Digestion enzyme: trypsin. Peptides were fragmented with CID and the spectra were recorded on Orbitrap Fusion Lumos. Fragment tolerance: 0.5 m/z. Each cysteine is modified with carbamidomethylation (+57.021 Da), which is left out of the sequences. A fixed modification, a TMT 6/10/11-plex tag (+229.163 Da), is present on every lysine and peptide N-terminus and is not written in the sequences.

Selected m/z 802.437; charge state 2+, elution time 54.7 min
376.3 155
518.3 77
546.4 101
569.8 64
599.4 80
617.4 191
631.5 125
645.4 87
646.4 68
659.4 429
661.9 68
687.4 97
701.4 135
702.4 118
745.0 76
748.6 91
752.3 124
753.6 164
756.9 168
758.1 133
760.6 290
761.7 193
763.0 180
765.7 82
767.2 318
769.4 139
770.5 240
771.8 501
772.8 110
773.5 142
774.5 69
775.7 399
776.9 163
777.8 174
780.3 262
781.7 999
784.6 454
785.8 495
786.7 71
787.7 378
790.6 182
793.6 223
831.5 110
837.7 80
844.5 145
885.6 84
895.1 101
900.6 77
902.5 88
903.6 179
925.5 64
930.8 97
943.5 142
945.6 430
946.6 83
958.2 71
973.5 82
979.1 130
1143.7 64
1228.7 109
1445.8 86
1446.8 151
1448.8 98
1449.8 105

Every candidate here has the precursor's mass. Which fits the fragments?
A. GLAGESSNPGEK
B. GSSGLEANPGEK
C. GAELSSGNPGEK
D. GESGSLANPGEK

B
Compare the matched b and y ions: 6 for A, 12 for B, 8 for C and 8 for D.

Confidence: secure, 99%
Interpreted peaks:
  945.6 b8
  659.4 y4
  760.6 b6
  793.6 precursor-H2O 2+
  376.3 y1
  844.5 y6
  773.5 y5
  631.5 b5
  831.5 b7
  1228.7 b11
  946.6 b8 M+1
  973.5 y7
  518.3 b4
  774.5 y5 M+1
  1143.7 y9